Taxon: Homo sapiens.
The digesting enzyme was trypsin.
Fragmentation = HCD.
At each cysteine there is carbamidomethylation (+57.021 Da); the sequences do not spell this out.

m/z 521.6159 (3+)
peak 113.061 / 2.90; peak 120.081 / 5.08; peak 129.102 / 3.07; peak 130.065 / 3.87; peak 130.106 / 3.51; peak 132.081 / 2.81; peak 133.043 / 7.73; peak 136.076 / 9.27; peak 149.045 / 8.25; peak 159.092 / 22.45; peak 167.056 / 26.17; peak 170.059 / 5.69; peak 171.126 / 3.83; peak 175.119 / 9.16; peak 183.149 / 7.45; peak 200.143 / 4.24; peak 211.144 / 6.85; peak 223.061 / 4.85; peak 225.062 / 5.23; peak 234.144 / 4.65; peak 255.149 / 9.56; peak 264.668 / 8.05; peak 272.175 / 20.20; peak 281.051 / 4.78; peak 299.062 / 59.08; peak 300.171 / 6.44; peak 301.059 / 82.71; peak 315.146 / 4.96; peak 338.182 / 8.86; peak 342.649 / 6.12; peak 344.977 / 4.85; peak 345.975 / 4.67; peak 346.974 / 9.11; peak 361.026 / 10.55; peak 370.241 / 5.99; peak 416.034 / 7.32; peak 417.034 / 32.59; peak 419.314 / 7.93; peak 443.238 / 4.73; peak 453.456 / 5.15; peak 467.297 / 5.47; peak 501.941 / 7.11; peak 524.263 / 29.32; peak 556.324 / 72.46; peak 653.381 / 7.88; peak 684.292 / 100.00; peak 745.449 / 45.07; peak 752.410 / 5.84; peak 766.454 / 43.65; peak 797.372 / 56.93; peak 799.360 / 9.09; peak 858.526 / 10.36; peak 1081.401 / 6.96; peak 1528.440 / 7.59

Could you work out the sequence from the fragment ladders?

Precursor m/z = 521.6159, charge = 3+, neutral mass = 1561.826 Da.

Series: y; read from: C-terminus; start: water plus a proton (19.018):
y1 175.119: +156.101 = R
y2 338.182: +163.063 = Y
y3 524.263: +186.081 = W
y4 684.292: +160.029 = C(+57.02)
y5 797.372: +113.080 = L/I
The last y ion falls 765.46 short of MH+, which corresponds to an unread stretch

b series, read from the N-terminus, beginning at a proton (1.007):
b? 443.238: +442.231 = an unread stretch
b? 556.324: +113.086 = L/I
b? 653.381: +97.057 = P
b? 766.454: +113.073 = L/I

Combined: (442.231 Da)LPLLCWYR. These steps give only the mass of each gap. Leu and Ile weigh the same, so both are written L.

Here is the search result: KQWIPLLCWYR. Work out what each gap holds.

Gap 442.231 -> KQW (442.233)
Its calculated mass is 1561.823 Da, and the precursor gives 1561.826.

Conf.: secure, 99%
Peak labels: y(1) 175.119 | y(2) 338.182 | y(3) 524.263 | y(4) 684.292 | y(4)²⁺ 342.649 | y(5) 797.372 | b(3) 443.238 | b(4) 556.324 | b(5) 653.381 | b(6) 766.454 | int(IP-CO) 183.149 | int(IP) 211.144 | int(WI-CO) 272.175 | int(WI) 300.171 | int(QW) 315.146 | immonium C(cam) 133.043 | immonium Y 136.076 | immonium W 159.092